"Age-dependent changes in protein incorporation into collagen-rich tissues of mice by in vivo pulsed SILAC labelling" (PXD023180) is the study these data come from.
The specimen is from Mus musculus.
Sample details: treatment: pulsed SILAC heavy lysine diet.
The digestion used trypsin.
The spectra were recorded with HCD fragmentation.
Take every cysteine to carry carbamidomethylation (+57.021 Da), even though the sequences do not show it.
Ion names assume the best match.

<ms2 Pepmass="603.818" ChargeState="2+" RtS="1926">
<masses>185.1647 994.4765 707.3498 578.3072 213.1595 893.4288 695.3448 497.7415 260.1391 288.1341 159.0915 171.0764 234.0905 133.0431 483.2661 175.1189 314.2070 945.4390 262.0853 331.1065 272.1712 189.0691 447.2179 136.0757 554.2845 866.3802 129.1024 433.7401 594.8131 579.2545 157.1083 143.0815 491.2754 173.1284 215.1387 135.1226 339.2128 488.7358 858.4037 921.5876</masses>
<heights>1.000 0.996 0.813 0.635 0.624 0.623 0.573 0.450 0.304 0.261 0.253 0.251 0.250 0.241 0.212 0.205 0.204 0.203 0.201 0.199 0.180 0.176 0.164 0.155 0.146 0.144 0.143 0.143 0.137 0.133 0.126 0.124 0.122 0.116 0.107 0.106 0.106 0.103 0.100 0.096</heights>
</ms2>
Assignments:
* 491.2754 = y4
* 578.3072 = y5 +S
* 707.3498 = y6 +E
* 893.4288 = y7 +W
* 447.2179 = y7^2
* 994.4765 = y8 +T
* 497.7415 = y8^2
* 554.2845 = y9^2 +L
* 213.1595 = b2 +VL
* 314.2070 = b3 +T
* 129.1024 = y1-H2O
* 488.7358 = y8-H2O^2
* 185.1647 = a2
* 594.8131 = parent-H2O^2
* 189.0691 = internal GM
* 215.1387 = internal LT
* 260.1391 = internal TW-CO
* 288.1341 = internal TW
* 159.0915 = imm(W)
Match: VLTWESGMRK - near certain
Mods: none
Calculated mass: 1205.6227 Da
Share of listed intensity explained: 65%
Cleavages seen: 6 of 9
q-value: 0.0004
Order taken from the database: G7-K10